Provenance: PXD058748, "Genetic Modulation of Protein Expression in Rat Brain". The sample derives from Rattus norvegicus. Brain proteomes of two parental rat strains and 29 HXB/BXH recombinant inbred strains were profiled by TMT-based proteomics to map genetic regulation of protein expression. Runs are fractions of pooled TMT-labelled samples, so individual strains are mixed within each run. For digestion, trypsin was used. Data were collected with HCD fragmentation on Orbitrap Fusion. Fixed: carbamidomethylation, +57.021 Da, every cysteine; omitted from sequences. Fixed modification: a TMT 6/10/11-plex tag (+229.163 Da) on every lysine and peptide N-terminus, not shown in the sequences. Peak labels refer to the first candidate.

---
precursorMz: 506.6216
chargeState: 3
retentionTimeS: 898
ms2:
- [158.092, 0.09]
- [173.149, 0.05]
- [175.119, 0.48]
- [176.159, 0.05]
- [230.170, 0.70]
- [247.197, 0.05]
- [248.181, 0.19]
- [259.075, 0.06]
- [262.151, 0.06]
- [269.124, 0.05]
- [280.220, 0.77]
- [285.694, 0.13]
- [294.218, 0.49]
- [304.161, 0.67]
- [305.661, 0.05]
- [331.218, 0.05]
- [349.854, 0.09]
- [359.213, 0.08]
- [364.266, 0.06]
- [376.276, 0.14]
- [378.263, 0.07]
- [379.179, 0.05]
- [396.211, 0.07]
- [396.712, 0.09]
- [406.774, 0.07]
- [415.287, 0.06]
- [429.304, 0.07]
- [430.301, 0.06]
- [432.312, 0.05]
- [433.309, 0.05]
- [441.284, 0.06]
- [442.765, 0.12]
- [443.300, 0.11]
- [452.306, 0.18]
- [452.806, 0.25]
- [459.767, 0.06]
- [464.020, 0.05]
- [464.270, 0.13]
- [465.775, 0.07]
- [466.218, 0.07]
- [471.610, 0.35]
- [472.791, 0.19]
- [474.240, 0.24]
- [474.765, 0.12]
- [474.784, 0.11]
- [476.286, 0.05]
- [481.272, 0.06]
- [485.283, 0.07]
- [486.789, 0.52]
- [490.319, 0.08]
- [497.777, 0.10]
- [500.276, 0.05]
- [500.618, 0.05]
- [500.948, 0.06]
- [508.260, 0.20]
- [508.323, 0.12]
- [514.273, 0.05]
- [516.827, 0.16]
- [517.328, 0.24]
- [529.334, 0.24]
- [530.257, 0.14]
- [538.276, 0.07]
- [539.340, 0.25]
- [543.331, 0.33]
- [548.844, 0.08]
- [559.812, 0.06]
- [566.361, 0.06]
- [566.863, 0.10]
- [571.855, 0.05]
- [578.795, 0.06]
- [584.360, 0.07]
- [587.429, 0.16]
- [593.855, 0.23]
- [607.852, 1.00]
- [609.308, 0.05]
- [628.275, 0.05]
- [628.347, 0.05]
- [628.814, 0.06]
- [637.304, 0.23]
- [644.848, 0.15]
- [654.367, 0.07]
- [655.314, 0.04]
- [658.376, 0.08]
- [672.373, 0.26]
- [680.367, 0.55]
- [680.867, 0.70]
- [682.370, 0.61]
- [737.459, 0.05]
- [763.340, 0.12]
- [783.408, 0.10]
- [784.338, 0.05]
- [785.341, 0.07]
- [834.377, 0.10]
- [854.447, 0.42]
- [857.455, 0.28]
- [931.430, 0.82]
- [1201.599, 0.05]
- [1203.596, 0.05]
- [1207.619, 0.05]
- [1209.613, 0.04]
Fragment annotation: 175.119 y1 +R; 304.161 y2 +E; 763.340 y6; 834.377 y7 +A; 931.430 y8 +P; 466.218 y8^2; 587.429 b1 +K; 294.218 b1^2; 378.263 b3^2 +PA; 406.774 b4^2 +G; 486.789 b5^2 +C; 543.331 b6^2 +L; 607.852 b7^2 +E; 672.373 b8^2 +E; 158.092 y1-NH3; 500.618 prec-H2O^3; 500.948 prec-NH3^3; 628.275 internal-PAGCLE; 230.170 whole tag
Top hit: KPAGCLEER, 0.99
PTMs: only the fixed ones; Calculated monoisotopic mass: 1516.8437 Da; Mass error: -0.5 ppm; Explained intensity: 36%; Backbone bonds with an ion: 8 of 8; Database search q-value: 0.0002; Species: Rattus norvegicus; Neutral mass: 1516.843 Da; Residues whose order the peaks leave open: none